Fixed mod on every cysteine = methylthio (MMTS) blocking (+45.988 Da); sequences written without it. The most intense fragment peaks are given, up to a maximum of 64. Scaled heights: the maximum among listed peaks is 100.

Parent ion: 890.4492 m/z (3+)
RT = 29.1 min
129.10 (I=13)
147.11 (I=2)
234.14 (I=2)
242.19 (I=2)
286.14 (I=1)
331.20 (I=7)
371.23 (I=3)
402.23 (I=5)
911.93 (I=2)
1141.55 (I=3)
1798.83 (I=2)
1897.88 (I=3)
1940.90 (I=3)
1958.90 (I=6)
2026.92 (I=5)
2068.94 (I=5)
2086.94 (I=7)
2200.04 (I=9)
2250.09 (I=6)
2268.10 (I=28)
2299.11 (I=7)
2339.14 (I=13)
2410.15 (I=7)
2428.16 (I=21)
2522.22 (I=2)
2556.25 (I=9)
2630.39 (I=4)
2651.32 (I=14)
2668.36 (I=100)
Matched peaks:
129.10  y1-H2O
147.11  y1
234.14  y2
242.19  b2
331.20  y3
371.23  b3
402.23  y4
1141.55  y20-NH3++
1940.90  y17-H2O
1958.90  y17
2068.94  y18-H2O
2086.94  y18
2200.04  y19
2250.09  b19-H2O
2268.10  b19
2299.11  y20
2339.14  b20
2410.15  y21-H2O
2428.16  y21
2556.25  y22
Best hit: IKEVLQHLVQNNQQQVQSDAPSK with a calcium ion in place of two protons (+37.947 Da); the site is not settled [uncertain]
Neutral mass: 2668.326 Da

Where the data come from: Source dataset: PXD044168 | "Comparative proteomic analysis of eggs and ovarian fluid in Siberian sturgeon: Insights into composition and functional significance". Sample: Acipenser baerii. Proteolysis: trypsin. Data acquired on Orbitrap Exploris 480.